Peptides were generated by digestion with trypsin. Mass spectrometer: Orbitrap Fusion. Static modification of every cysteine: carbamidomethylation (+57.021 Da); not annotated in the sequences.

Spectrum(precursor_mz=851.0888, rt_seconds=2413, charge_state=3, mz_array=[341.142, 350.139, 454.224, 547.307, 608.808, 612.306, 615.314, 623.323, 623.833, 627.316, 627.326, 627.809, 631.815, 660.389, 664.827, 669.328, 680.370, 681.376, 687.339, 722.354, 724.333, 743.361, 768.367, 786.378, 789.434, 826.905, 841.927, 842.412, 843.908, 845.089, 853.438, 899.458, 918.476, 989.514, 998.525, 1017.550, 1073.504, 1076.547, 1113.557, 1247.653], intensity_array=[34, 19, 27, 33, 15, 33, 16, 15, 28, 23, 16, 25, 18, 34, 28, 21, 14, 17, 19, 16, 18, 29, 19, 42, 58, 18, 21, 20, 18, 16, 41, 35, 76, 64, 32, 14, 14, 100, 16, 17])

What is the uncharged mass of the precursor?
2550.245 Da, calculated as (m/z − 1.00728) × 3.

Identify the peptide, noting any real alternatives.
GYEVHTVLVDTGGFSAEELSAIEK
Match probability: 99%
Alternative assignments: none in contention

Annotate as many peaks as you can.
1076.547 is y(10)+, 918.476 is y(8)+, 989.514 is y(9)+, 789.434 is y(7)+, 786.378 is b(7)+, 899.458 is b(8)+, 660.389 is y(6)+, 612.306 is y(11)++, 547.307 is y(5)+, 998.525 is b(9)+, 664.827 is b(13)++, 627.316 is b(12)-H2O++, 669.328 is y(13)++, 768.367 is b(7)-H2O+, 631.815 is y(12)-H2O++, 826.905 is y(16)++, 845.089 is prec-H2O+++, 1113.557 is b(10)+

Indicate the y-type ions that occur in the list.
y5, y6, y7, y8, y9, y10, y11, y13 and y16.

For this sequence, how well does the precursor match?
From the calculated m/z, 851.0903, an error of -1.7 ppm follows.